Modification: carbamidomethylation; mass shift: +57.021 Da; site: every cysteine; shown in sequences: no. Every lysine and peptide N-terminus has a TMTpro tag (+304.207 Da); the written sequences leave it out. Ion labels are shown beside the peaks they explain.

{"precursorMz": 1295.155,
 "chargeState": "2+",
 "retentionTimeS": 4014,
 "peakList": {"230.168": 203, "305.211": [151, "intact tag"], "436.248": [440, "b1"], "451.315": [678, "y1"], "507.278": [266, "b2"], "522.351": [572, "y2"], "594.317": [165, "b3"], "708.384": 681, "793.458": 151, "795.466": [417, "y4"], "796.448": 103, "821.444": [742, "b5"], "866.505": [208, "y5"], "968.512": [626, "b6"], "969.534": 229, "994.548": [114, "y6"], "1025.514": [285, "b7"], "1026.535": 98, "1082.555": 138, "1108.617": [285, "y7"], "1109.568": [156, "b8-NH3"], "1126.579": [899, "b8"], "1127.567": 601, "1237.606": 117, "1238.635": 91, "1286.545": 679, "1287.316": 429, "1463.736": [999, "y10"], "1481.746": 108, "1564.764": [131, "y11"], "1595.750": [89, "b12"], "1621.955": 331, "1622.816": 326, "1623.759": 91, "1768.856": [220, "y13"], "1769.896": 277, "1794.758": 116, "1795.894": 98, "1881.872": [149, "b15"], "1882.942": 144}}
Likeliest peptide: MASNIFGTPEENQASWAK
Probability correct: 99%
PTMs: only the fixed ones
Explained intensity: 60%
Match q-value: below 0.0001
From protein: Jupiter microtubule associated homolog 1 (JPT1, Q9UK76)
Observed mass: 2588.295 Da

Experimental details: The study covers Homo sapiens and Bos taurus. Recorded for this sample: strain: Expi293; material: cell line tryptic peptides; treatment: Tris quench. Proteolysis was carried out with trypsin. Fragmentation: HCD; instrument: Orbitrap Ascend.